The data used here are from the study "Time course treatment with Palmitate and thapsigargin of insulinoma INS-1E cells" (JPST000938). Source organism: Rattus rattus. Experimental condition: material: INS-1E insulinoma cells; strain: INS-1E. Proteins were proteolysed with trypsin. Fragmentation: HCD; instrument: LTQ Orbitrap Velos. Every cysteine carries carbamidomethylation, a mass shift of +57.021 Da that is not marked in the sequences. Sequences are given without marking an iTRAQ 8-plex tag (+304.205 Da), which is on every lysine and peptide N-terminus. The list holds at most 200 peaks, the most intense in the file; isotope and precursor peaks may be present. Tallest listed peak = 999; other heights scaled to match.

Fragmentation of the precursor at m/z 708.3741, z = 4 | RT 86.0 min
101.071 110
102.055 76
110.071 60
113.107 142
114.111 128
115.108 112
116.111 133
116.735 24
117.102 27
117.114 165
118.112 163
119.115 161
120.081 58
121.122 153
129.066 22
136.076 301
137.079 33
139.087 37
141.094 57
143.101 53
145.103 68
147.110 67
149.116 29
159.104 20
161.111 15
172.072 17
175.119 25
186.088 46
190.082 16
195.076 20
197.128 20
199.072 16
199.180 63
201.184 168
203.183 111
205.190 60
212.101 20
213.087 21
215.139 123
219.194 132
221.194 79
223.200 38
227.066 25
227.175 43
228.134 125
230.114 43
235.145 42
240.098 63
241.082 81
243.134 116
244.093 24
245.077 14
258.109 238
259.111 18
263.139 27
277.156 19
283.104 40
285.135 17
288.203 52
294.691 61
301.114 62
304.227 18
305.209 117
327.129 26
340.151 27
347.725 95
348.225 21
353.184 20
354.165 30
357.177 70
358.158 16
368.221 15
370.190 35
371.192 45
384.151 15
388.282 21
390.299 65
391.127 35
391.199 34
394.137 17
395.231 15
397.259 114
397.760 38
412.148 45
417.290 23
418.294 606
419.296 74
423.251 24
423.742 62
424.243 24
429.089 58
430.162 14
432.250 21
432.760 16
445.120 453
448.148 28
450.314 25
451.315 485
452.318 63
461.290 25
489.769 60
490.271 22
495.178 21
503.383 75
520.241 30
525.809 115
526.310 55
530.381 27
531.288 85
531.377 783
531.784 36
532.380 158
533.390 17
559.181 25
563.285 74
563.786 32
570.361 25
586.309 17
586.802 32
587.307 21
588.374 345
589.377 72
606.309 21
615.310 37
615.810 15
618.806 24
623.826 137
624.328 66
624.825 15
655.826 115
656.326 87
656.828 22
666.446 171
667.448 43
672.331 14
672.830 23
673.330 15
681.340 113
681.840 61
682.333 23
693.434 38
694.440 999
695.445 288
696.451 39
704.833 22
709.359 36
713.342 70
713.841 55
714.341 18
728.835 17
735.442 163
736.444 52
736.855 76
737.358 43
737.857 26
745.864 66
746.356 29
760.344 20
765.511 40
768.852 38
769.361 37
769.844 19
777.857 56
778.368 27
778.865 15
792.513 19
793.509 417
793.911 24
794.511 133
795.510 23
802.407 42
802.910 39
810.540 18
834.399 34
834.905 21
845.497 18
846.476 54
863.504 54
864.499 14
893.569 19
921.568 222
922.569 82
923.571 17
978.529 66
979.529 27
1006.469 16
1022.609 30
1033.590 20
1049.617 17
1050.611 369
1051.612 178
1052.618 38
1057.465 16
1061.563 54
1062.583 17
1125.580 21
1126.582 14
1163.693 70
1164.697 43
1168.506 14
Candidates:
- LLYVQELLEDGQM[Oxidation]DQFHK - 0.99
PTMs: oxidation on M13 | Elemental formula: C113[13C]14H200N30[15N]2O38S | Monoisotopic mass: 2829.4832 Da | Share of listed intensity explained: 78% | Bond coverage: 16 of 17 | Precursor neutral mass: 2829.467 Da
Fragment assignments:
101.071	Imm-Q
102.055	Imm-E
110.071	Imm-H
113.107	tag reporter
114.111	tag reporter
115.108	tag reporter
116.111	tag reporter
117.102	tag reporter
117.114	tag reporter
118.112	tag reporter
119.115	tag reporter
121.122	tag reporter
136.076	Imm-Y
137.079	Imm-Y isotope
186.088	int. GQ
199.180	int. LL-CO
215.139	int. EL-CO
227.066	int. ED-H2O
227.175	int. LL
228.134	int. VQ
230.114	int. QE-CO
235.145	int. YV-CO
240.098	int. QE-H2O
243.134	int. EL
244.093	int. DQ
245.077	int. ED
258.109	int. QE
259.111	int. QE isotope
263.139	int. YV
277.156	int. LY
285.135	int. FH
294.691	y2 2+
301.114	int. DGQ
305.209	whole tag
340.151	int. LED-H2O
353.184	int. QEL-H2O
357.177	int. VQE
358.158	int. LED
368.221	y3 2+
371.192	int. QEL
390.299	a1
391.127	int. QM[Oxidation]D
391.199	int. YVQ
418.294	b1
419.296	b1 isotope
423.742	y4-NH3 2+
424.243	y4-NH3 2+ isotope
430.162	int. EDGQ
432.250	y4 2+
448.148	int. DGQM[Oxidation]
451.315	y1
452.318	y1 isotope
489.769	y5 2+
490.271	y5 2+ isotope
503.383	a2
520.241	int. YVQE
531.288	y6-CH4SO 2+
531.377	b2
531.784	y6-CH4SO 2+ isotope
532.380	b2 isotope
533.390	b2 2nd isotope
563.285	y6 2+
563.786	y6 2+ isotope
570.361	y2-H2O
588.374	y2
589.377	y2 isotope
618.806	y7-NH3 2+
623.826	y8-CH4SO 2+
624.328	y8-CH4SO 2+ isotope
624.825	y8-CH4SO 2+ 2nd isotope
655.826	y8 2+
656.326	y8 2+ isotope
656.828	y8 2+ 2nd isotope
666.446	a3
667.448	a3 isotope
681.340	y9-CH4SO 2+
681.840	y9-CH4SO 2+ isotope
682.333	y9-CH4SO 2+ 2nd isotope
694.440	b3
695.445	b3 isotope
696.451	b3 2nd isotope
704.833	y9-NH3 2+
713.342	y9 2+
713.841	y9 2+ isotope
714.341	y9 2+ 2nd isotope
735.442	y3
736.444	y3 isotope
745.864	y10-CH4SO 2+
746.356	y10-CH4SO 2+ isotope
765.511	a4
768.852	y10-H2O 2+
769.361	y10-H2O 2+ isotope
777.857	y10 2+
778.368	y10 2+ isotope
778.865	y10 2+ 2nd isotope
793.509	b4
794.511	b4 isotope
795.510	b4 2nd isotope
802.407	y11-CH4SO 2+
802.910	y11-CH4SO 2+ isotope
834.399	y11 2+
834.905	y11 2+ isotope
845.497	y4-H2O
846.476	y4-NH3
863.504	y4
864.499	y4 isotope
893.569	a5
921.568	b5
922.569	b5 isotope
923.571	b5 2nd isotope
978.529	y5
979.529	y5 isotope
1022.609	a6
1033.590	b6-NH3
1050.611	b6
1051.612	b6 isotope
1052.618	b6 2nd isotope
1061.563	y6-CH4SO
1062.583	y6-CH4SO isotope
1163.693	b7
1164.697	b7 isotope